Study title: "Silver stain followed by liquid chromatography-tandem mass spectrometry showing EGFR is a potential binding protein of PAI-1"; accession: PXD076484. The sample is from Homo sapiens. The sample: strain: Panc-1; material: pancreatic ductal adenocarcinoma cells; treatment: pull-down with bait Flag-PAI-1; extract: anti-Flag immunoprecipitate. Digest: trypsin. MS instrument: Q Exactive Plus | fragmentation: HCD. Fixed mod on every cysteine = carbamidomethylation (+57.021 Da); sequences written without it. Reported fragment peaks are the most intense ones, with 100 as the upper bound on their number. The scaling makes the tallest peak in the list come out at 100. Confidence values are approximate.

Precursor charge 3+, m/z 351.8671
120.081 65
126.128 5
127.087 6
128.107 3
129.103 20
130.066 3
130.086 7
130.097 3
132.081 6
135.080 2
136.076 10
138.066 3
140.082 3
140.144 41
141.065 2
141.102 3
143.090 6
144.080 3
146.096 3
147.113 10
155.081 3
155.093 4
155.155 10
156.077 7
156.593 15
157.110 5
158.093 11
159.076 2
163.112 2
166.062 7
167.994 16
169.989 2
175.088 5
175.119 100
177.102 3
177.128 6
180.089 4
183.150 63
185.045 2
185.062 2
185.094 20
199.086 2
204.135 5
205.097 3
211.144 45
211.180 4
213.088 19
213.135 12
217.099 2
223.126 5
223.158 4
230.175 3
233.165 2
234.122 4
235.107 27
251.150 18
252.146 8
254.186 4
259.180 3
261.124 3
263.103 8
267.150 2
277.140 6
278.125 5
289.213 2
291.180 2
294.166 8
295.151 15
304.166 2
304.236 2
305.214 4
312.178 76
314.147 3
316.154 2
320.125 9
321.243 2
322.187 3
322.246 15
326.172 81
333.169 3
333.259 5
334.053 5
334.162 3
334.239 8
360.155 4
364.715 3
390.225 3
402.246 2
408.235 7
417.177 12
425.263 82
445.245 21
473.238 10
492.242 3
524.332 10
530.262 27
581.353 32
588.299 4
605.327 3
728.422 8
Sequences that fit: {"RRGCVHLR": "60%", "RRGCVLHR": "25%", "anything else": "15%"}
Fragment matches for the leading candidate:
- 157.110: b2(2+)
- 158.093: y1-17
- 175.119: y1
- 213.135: y3(2+)
- 408.235: y3-17
- 425.263: y3
- 524.332: y4
- 530.262: b4